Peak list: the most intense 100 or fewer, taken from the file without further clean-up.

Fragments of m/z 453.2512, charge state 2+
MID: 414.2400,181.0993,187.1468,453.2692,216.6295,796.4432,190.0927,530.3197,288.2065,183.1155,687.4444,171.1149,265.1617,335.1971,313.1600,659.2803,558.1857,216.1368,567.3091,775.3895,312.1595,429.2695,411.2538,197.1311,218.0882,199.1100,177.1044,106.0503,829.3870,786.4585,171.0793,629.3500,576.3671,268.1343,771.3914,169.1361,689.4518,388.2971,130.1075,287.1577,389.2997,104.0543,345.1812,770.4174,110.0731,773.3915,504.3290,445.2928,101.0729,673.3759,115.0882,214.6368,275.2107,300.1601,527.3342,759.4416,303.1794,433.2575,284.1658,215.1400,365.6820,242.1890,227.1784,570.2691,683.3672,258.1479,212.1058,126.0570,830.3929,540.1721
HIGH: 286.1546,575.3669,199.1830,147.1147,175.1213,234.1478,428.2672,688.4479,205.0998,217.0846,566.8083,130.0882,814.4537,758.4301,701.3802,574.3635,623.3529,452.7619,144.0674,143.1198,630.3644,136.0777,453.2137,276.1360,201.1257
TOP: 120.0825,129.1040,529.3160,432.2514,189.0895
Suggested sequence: FGATPVSAR 0.99
Molecular formula: C40H64N12O12 | Calculated mass: 904.4767 Da | Error: +12.3 ppm | Matched intensity: 20% | Protein's organism: Leuconostoc gelidum | Measured neutral mass: 904.488 Da | Residues whose order the peaks leave open: P5-A8
What each peak is:
m/z 120.0825: imm(F)
m/z 529.3160: y5
m/z 175.1213: y1
m/z 205.0998: b2
m/z 758.4301: y8
m/z 630.3644: y6
m/z 276.1360: b3
m/z 530.3197: y5 iso1
m/z 265.1617: y5^2
m/z 177.1044: a2
m/z 284.1658: internal PVS
m/z 258.1479: internal VSA
Likely also present: TDRDGNVAVPVGR [z=3] - b2 217.0846, y4 428.2672, y5 527.3342, b6 659.2803, b8 829.3870

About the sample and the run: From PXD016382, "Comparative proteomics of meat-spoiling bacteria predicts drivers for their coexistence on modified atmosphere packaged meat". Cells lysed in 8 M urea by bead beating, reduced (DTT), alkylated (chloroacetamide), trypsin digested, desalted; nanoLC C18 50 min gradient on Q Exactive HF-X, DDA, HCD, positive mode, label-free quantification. Sample conditions: material: bacterial cells; medium: meat simulation medium; time: exponential growth phase. Peptides were generated by digestion with trypsin. Spectra were recorded on Q Exactive HF-X using HCD fragmentation.